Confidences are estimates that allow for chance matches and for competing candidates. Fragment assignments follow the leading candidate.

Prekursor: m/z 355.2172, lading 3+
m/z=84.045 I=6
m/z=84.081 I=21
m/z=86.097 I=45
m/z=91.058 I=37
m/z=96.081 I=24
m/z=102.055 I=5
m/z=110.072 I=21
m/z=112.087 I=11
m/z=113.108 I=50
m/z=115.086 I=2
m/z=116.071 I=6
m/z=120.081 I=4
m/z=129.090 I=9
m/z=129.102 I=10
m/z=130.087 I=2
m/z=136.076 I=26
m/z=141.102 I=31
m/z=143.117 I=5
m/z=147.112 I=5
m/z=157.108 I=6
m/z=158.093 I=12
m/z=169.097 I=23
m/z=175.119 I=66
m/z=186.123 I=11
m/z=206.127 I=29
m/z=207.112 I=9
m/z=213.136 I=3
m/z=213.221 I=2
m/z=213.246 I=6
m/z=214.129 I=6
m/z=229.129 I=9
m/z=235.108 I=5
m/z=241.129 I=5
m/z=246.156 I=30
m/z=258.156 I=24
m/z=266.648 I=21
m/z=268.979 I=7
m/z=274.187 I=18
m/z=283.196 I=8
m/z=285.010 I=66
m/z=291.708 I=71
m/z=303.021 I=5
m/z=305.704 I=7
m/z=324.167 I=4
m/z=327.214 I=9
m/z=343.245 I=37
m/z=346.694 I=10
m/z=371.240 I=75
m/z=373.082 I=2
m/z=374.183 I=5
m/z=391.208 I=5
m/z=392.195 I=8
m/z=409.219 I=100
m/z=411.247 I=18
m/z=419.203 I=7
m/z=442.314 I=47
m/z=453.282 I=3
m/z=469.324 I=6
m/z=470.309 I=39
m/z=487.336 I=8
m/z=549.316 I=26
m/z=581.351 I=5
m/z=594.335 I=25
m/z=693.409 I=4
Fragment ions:
| m/z | ion |
|---|---|
| 175.119 | y1 +R |
| 246.156 | y2 +A |
| 409.219 | y3 +Y |
| 594.335 | y4 +K(+57.02) |
| 693.409 | y5 +V |
| 258.156 | b2 +RT |
| 371.240 | b3 +L |
| 186.123 | b3 2+ |
| 470.309 | b4 +V |
| 157.108 | y1-H2O |
| 158.093 | y1-NH3 |
| 229.129 | y2-NH3 |
| 391.208 | y3-H2O |
| 392.195 | y3-NH3 |
| 241.129 | b2-NH3 |
| 453.282 | b4-NH3 |
| 343.245 | a3 |
| 442.314 | a4 |
| 207.112 | int. YA-CO |
| 235.108 | int. YA |
| 86.097 | imm L/I |
| 112.087 | imm R-NH3 |
| 136.076 | imm Y |
Candidate: RTLVK(+57.02)YAR
Estimated probability: 90%
Mass error: -0.0 ppm
Cleavages seen: 6 of 7
Protein match: Uncharacterized protein (DPMN_037637, A0A9D4RQ01)
Protein's organism: Dreissena polymorpha
Order not fixed by the main ion series: R1-T2

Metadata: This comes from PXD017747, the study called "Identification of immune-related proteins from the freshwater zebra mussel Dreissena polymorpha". Sample origin: Dreissena polymorpha. The study looks for immune proteins of the zebra mussel Dreissena polymorpha by exposing pooled hemolymph ex vivo for 4 h to the protozoan Cryptosporidium parvum or to RNA poly I:C (a virus mimic), against unexposed controls. Hemocytes and plasma were analysed separately by label-free shotgun proteomics, with five replicates per condition and compartment. The protein sample was treated with trypsin for digestion. The mass spectrometer used for acquisition was Q Exactive HF.